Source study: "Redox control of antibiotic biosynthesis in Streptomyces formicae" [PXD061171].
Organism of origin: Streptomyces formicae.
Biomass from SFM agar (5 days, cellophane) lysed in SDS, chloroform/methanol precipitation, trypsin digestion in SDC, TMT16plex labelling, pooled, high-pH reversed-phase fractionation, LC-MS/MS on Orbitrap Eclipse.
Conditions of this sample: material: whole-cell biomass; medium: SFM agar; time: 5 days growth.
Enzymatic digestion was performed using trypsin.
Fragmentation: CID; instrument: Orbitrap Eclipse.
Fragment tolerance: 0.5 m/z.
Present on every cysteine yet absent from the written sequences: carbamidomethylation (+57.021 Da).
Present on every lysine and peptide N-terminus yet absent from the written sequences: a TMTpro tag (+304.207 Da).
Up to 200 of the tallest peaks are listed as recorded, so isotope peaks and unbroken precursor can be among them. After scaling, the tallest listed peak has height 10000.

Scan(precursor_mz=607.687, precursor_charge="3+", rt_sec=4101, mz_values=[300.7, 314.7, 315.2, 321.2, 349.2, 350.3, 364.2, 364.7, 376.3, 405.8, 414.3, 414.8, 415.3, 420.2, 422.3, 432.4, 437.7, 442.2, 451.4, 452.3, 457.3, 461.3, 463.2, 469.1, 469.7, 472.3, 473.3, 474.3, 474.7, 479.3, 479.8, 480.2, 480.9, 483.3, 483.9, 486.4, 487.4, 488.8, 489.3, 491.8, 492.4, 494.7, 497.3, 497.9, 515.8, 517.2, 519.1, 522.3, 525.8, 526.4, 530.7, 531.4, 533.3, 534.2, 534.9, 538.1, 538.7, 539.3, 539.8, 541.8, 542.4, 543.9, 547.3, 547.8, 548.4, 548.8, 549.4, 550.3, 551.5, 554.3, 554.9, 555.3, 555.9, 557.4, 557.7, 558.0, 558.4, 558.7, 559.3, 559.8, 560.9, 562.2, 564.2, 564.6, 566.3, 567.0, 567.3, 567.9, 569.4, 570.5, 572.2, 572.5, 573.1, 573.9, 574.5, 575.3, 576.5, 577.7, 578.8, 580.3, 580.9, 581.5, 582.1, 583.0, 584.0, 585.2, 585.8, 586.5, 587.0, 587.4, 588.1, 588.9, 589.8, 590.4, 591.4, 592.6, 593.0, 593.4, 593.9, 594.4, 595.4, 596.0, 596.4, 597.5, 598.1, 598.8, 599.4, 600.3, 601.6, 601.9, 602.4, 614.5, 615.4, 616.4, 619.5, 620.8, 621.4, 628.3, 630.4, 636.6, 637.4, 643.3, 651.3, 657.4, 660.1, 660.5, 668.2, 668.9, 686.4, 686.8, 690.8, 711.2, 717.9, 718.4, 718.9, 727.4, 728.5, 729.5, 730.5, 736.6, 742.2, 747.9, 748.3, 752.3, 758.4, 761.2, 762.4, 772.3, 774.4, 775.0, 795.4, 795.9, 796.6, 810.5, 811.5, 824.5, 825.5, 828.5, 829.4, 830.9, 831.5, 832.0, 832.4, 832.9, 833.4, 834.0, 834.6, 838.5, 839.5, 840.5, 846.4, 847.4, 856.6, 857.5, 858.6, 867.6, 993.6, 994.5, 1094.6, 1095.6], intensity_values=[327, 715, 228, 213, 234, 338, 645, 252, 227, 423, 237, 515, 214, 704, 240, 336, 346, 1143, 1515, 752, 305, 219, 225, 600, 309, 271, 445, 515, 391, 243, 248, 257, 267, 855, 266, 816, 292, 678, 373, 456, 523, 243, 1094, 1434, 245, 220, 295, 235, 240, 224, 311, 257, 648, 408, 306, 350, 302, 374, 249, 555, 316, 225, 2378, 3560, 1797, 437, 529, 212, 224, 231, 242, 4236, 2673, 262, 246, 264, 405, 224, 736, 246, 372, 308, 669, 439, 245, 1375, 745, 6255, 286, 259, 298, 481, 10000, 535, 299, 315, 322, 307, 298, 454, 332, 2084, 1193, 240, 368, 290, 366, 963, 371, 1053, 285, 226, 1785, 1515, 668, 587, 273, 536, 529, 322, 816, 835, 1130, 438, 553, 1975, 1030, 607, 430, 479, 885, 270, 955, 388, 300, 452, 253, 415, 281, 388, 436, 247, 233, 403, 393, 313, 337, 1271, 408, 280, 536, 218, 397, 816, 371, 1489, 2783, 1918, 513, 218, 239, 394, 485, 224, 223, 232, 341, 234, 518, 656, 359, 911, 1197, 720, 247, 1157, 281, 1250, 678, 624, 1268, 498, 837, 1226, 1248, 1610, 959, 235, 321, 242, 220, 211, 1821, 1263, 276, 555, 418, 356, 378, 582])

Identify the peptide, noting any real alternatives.
HWVTHQIEVIVR 99%

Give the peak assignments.
  442.2 b1
  483.3 b5(2+)
  486.4 y4
  487.4 y4+i
  497.3 y8(2+)
  547.3 b6(2+)
  615.4 y5
  616.4 y5+i
  628.3 b2
  718.4 b9(2+)
  727.4 b3
  728.5 y6
  824.5 b11(2+)
  828.5 b4
  829.4 b4+i
  856.6 y7
  857.5 y7+i
  993.6 y8

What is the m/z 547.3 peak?
m/z 547.3 is b6(2+): the first 6 residues (HWVTHQ), charge 2+.

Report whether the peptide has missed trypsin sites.
Missed cleavages: none.

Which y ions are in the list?
y4, y5, y6, y7 and y8.